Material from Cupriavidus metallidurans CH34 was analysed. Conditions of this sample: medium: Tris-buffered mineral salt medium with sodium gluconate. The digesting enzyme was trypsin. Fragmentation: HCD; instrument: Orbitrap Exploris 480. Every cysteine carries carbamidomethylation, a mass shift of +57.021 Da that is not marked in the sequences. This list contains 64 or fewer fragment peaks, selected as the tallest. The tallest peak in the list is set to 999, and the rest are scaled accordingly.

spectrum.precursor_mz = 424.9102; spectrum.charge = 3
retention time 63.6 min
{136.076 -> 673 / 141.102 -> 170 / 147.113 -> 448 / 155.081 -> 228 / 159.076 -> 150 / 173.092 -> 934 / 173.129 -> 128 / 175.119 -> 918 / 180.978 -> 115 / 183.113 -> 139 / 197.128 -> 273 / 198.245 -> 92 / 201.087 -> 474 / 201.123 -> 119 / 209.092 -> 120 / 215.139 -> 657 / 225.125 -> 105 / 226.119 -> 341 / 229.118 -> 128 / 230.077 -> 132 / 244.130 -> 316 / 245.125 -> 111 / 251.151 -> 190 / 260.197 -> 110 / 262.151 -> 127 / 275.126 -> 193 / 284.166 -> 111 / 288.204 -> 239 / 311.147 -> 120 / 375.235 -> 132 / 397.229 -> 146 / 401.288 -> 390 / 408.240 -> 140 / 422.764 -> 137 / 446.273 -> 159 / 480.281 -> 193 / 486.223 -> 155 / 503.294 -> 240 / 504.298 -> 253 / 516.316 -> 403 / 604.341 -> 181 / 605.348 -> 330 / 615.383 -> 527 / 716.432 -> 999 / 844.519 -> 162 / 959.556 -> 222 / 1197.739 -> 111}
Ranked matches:
* AEIDKTVDILR (99%)
Mods: none
Chemical formula: C55H97N15O19
Monoisotopic mass: 1271.7085 Da
Share of listed intensity explained: 50%
Bond coverage: 9 of 10
Protein match: Trigger factor (tig, Q1LM61)
Stretches of unproven order: A1-E2
Ion assignments: 175.12: y1, 288.20: y2, 401.29: y3, 516.32: y4, 615.38: y5, 716.43: y6, 844.52: y7, 422.76: y7(2+), 959.56: y8, 480.28: y8(2+), 201.09: b2, 173.09: a2, 173.13: int. TV-CO, 183.11: int. TV-H2O, 201.12: int. TV, 229.12: int. ID, 244.13: int. DK